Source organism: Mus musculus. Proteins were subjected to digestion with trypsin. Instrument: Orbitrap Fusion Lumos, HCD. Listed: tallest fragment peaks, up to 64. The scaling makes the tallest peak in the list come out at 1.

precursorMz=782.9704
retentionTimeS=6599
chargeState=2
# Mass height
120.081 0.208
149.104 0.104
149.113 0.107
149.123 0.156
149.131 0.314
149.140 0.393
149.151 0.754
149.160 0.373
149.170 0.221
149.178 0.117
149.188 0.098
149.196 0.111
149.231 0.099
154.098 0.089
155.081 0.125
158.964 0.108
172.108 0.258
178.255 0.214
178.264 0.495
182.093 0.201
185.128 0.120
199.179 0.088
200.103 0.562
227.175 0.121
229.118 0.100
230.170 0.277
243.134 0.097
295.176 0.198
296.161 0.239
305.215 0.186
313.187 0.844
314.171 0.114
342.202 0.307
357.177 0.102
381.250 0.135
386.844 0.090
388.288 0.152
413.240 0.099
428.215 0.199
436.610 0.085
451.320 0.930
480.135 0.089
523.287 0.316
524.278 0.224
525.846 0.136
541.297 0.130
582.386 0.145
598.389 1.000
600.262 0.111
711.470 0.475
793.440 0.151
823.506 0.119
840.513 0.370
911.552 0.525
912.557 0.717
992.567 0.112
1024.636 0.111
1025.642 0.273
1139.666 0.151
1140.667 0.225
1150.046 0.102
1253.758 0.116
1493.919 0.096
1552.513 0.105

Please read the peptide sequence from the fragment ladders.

Precursor record: m/z 782.9704 | charge 2+ | neutral mass 1563.926 Da.

y ions read from the C-terminal end; the starting point is water plus a proton (19.018):
y1 451.320: +432.302 = K(+304.21)
y2 598.389: +147.069 = F
y3 711.470: +113.081 = L/I
y4 840.513: +129.043 = E
y5 911.552: +71.039 = A
y6 1024.636: +113.084 = L/I
y7 1139.666: +115.030 = D
Subtract the last y ion from the whole peptide (MH+): 425.27 = a gap, left open

b ladder, starting at 1.007 for a proton, read from the N-terminus:
b2 200.103: +199.096 = tentatively A + Q, order unknown
b3 313.187: +113.084 = L/I
b5 541.297: +228.110 = tentatively D + L/I, or E + V, or M + P, order unknown

Joining the ladders at b 313.187 and y 1139.666: 113.09 = L/I

Combined: [199.096]LLDLAELFK[TMTpro]. These steps give only the mass of each gap. Read L as L or I.

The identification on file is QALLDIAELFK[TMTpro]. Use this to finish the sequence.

199.096: QA, 199.096 by calculation
Total: 1563.920 Da calculated, 1563.926 Da from the precursor.

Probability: 99%
Interpreted peaks:
- 120.081: Imm-F
- 172.108: a(2)
- 182.093: b(2)-H2O
- 185.128: internal AL
- 199.179: internal LL-CO
- 200.103: b(2)
- 227.175: internal LL
- 229.118: internal LD
- 243.134: internal EL
- 295.176: b(3)-H2O
- 296.161: b(3)-NH3
- 305.215: intact tag
- 313.187: b(3)
- 314.171: internal IAE
- 342.202: internal LLD
- 413.240: internal ALLD
- 451.320: y(1)
- 523.287: b(5)-H2O
- 541.297: b(5)
- 598.389: y(2)
- 711.470: y(3)
- 840.513: y(4)
- 911.552: y(5)
- 1024.636: y(6)
- 1139.666: y(7)